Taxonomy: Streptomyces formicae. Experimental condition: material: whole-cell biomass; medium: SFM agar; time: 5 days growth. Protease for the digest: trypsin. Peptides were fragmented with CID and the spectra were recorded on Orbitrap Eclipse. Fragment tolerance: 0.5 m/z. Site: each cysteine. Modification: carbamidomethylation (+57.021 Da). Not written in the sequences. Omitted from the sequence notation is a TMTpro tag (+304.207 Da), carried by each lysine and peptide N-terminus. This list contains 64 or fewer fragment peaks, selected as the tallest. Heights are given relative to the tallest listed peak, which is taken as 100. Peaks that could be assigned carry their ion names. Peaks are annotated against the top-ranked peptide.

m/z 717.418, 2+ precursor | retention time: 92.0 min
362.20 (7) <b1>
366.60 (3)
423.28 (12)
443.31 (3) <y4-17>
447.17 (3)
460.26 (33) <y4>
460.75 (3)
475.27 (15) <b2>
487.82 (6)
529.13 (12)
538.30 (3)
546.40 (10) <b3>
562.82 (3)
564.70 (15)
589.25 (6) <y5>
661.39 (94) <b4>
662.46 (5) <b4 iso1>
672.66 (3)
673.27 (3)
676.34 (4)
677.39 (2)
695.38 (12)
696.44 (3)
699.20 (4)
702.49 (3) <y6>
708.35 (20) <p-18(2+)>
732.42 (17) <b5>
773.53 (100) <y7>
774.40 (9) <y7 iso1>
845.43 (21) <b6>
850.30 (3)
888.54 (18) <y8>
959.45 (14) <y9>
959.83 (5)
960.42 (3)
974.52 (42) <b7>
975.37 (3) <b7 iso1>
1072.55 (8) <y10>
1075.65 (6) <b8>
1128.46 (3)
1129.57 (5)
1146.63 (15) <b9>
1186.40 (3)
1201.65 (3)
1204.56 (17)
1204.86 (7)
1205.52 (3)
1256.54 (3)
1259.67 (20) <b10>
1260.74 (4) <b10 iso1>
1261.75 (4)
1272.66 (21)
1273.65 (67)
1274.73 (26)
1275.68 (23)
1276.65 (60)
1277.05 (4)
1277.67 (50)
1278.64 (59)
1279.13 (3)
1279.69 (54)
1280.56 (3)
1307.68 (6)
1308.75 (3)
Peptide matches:
  GLADAIETALR 99%
Modifications: only the fixed ones | Chemical formula: C56[13C]7H109N15[15N]2O20 | Calculated monoisotopic mass: 1432.8210 Da | Share of listed intensity explained: 47% | Bond coverage: 10 of 10 | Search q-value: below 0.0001 | Protein: Succinyl-diaminopimelate desuccinylase (KY5_5245, A0A291QFM9) | Position in protein: 31-41 | Residues whose order the peaks leave open: none